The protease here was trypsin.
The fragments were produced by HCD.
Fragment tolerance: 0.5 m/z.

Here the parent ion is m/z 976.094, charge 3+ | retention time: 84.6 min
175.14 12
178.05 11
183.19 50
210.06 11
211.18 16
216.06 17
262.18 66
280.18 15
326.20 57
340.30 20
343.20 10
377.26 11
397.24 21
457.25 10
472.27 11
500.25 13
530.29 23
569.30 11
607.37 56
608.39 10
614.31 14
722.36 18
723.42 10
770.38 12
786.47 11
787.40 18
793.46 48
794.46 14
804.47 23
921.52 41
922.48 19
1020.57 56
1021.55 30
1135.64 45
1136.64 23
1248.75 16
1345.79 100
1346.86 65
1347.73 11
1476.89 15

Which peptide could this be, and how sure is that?
  TNTNVNC[+57.0215]PIEC[+57.0215]FMPLDVQADTEDSR 0.99

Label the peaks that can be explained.
y1 at 175.14, y2 at 262.18, y3 at 377.26, y7^2 at 397.24, b5 at 530.29, y5 at 607.37, y5 iso1 at 608.39, y6 at 722.36, y6 iso1 at 723.42, b7-H2O at 786.47, b7-NH3 at 787.40, y7 at 793.46, y7 iso1 at 794.46, b7 at 804.47, y8 at 921.52, y8 iso1 at 922.48, y9 at 1020.57, y9 iso1 at 1021.55, y10 at 1135.64, y10 iso1 at 1136.64, y11 or y21^2 at 1248.75, y12 at 1345.79, y12 iso1 at 1346.86, y13 at 1476.89

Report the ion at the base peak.
It is y12 at m/z 1345.79: the last 12 residues (PLDVQADTEDSR), charge 1+.

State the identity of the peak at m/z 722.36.
Ion: y6. m/z: 722.36. Corresponds to the last 6 residues (DTEDSR), charge 1+.

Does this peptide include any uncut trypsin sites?
Zero.